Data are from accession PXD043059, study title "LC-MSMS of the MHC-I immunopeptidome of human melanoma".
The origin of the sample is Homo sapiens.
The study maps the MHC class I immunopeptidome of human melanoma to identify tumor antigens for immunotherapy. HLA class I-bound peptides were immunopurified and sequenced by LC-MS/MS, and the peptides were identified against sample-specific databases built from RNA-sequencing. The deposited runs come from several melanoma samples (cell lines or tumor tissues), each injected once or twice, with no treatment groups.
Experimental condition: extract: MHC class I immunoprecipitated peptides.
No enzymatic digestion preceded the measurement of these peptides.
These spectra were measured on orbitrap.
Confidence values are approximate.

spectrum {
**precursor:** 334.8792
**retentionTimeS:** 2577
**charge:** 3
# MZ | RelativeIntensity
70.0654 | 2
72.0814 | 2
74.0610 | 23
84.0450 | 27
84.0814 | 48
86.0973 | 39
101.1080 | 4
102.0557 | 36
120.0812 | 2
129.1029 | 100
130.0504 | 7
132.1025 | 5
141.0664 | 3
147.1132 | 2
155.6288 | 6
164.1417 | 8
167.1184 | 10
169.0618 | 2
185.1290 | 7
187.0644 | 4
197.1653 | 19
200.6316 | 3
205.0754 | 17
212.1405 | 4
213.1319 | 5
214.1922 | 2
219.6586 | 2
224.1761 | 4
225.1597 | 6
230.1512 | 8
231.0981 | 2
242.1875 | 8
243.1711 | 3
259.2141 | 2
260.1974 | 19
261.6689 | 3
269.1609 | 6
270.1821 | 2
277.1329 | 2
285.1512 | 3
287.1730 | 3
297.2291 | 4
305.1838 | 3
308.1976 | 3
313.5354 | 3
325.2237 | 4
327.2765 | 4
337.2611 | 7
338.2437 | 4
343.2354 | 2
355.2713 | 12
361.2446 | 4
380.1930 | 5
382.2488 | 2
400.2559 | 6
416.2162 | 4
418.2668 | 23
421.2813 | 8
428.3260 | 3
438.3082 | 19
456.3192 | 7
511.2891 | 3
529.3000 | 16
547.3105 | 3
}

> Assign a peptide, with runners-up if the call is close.
1. KIITEGTKL (prob. 99%)

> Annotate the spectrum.
* 84.0814 = imm K-NH3
* 86.0973 = imm L/I
* 102.0557 = imm E
* 84.0450 = imm E-H2O
* 74.0610 = imm T
* 418.2668 = y4
* 260.1974 = y2
* 438.3082 = b4-H2O
* 529.3000 = y5-H2O
* 355.2713 = b3
* 242.1875 = b2
* 337.2611 = b3-H2O
* 456.3192 = b4
* 225.1597 = b2-NH3
* 400.2559 = y4-H2O
* 269.1609 = GTK-H2O internal
* 132.1025 = y1
* 327.2765 = a3
* 361.2446 = y3
* 338.2437 = b3-NH3
* 101.1080 = a1
* 416.2162 = EGTK internal
* 224.1761 = b2-H2O
* 287.1730 = GTK internal
* 200.6316 = y4-H2O^2+
* 243.1711 = y2-NH3
* 547.3105 = y5
* 428.3260 = a4
* 214.1922 = a2
* 219.6586 = b4-H2O^2+
* 343.2354 = y3-H2O

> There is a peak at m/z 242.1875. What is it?
Peak m/z 242.1875 -> b2: the first 2 residues (KI), charge 1+.

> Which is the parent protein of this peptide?
Retinoblastoma-like protein 1 (RBL1, P28749), residues 673 to 681.

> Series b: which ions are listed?
b2, b3 and b4.

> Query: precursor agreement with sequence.
By calculation the m/z is 334.8780, which means an error of +3.7 ppm.